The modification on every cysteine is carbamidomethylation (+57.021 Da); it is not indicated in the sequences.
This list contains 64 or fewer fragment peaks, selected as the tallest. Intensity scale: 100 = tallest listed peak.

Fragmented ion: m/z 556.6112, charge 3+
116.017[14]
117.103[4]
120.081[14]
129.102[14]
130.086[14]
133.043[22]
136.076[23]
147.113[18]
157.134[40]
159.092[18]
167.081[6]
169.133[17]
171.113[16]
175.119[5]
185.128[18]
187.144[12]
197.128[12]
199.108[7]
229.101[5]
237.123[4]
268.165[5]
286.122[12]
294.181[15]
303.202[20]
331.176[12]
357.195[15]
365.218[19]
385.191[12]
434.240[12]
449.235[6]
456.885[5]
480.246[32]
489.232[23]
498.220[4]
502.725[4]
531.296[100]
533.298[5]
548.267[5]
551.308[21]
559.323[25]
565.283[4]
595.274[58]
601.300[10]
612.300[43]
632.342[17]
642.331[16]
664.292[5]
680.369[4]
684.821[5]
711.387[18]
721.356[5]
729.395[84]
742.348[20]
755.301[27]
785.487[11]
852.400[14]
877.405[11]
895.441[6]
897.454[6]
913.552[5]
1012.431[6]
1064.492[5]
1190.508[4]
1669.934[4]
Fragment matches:
m/z 147.113: y1 +K
m/z 303.202: y3 +GV
m/z 434.240: y4 +M
m/z 531.296: y5 +P
m/z 632.342: y6 +T
m/z 729.395: y7 +P
m/z 502.725: y9++ +DC
m/z 1190.508: y11 +AD
m/z 742.348: y14++ +PPV
m/z 185.128: b2 +AL
m/z 129.102: y1-H2O
m/z 130.086: y1-NH3
m/z 711.387: y7-H2O
m/z 684.821: y13-H2O++
m/z 157.134: a2
m/z 268.165: int PVA
m/z 286.122: int PMG
m/z 294.181: int PPV
m/z 365.218: int PPVA
m/z 385.191: int PMGV
m/z 480.246: int PPVAD
m/z 498.220: int PVADD
m/z 595.274: int PPVADD
m/z 133.043: immonium C(cam)
Suggested sequence: ALPPVADDCPTPMGVK
Confidence: 99%
Modified residues: only the fixed ones
Formula: C72H118N18O23S2
Theoretical neutral mass: 1666.8059 Da
Precursor error: +3.5 ppm
Source protein: Prostaglandin G/H synthase 2 (Ptgs2, Q05769)
Organism: Mus musculus

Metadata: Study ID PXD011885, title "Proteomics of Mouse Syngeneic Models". Species: Mus musculus. Sample details: strain: 4T1; tumor type: breast cancer; extract: membrane-enriched fraction. Protein digestion was performed with trypsin. These are HCD spectra acquired on Q Exactive.